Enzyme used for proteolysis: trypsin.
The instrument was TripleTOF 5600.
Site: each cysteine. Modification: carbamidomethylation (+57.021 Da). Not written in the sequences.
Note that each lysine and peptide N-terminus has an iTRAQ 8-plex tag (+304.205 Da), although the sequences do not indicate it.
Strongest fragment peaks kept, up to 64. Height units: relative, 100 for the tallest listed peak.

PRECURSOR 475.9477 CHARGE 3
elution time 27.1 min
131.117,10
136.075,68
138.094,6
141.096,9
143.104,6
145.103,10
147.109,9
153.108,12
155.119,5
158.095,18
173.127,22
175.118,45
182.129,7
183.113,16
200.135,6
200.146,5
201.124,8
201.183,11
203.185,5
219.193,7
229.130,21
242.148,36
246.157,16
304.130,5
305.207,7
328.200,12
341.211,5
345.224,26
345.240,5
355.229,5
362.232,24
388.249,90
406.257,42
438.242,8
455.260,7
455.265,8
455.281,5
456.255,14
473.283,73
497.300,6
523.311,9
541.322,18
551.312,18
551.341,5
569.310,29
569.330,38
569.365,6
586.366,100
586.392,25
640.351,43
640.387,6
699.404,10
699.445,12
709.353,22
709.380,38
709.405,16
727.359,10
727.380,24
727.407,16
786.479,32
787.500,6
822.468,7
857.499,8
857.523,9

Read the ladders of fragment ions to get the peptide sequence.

At charge 3+, a precursor m/z of 475.9477 gives a neutral mass of 1424.821 Da.

Reading from the C-terminal end, the y series starts at water plus a proton (19.018):
y1 175.118: +156.100 = R
y2 246.157: +71.039 = A
y3 345.224: +99.067 = V
y4 473.283: +128.059 = Q
y5 586.366: +113.083 = L/I
y6 699.445: +113.079 = L/I
y7 786.479: +87.034 = S
y8 857.523: +71.044 = A
The last y ion falls 568.31 short of MH+, which corresponds to possibly T + Y, after taking off the terminal +304.21

b ladder as read from the N-terminus, with a proton (1.007) as the base:
b1 406.257: +405.250 = T with the terminal +304.21
b2 569.330: +163.073 = Y
b3 640.351: +71.021 = A
b4 727.380: +87.029 = S

The match is the peptide TYASILQVAR. Its calculated mass is 1424.829 Da. Caveat: nothing in these steps tells L from I.

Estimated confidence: near certain
Assignments: y5 (586.366), y4 (473.283), imm(Y) (136.075), y1 (175.118), b3 (640.351), b1 (406.257), b4-18 (709.380), b2 (569.330), internal LQ (242.148), y7 (786.479), y3 (345.224), b4 (727.380), internal SI-28 (173.127), y2-17 (229.130), b2-18 (551.312), y1-17 (158.095), a2 (541.322), internal SI-18 (183.113), y2 (246.157), y4-17 (456.255), y6 (699.445), y3-17 (328.200), a4 (699.404), y8 (857.523), internal SI (201.124), y4-18 (455.265), tag ion (305.207), b5-18 (822.468), internal ILQ (355.229)